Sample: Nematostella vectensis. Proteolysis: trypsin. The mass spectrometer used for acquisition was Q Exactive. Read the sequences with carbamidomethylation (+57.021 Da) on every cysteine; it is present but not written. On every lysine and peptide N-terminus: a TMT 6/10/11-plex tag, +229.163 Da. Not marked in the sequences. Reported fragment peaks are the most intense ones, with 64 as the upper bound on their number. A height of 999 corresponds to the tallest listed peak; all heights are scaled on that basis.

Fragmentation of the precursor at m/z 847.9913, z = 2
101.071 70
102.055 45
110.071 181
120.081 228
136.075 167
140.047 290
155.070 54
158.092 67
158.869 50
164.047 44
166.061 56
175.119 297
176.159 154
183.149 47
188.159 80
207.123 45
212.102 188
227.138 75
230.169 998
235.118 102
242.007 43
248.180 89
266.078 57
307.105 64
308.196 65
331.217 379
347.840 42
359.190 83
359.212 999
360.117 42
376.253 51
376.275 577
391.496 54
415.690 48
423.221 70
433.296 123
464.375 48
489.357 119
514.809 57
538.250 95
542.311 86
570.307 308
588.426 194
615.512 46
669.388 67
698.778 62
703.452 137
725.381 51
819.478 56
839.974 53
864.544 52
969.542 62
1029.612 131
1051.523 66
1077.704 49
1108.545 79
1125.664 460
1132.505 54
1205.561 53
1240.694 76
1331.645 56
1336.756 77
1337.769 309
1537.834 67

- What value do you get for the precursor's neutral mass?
  Computed: 1693.968 Da. Method: (m/z − 1.00728) × 2.

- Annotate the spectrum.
  102.055 imm. E | 230.169 whole tag | 308.196 internal PPI | 331.217 a1 | 359.212 b1 | 376.275 y1 | 423.221 internal PPID | 489.357 y2 | 514.809 y7 2+ | 538.250 internal PPIDD | 542.311 a3 | 570.307 b3 | 588.426 y3 | 703.452 y4 | 1125.664 y8 | 1336.756 y10

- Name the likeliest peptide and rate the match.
  #1 EPNPPIDDVIK | confident, 99%

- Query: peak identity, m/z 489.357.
  Peak m/z 489.357 -> y2: the last 2 residues (IK), charge 1+.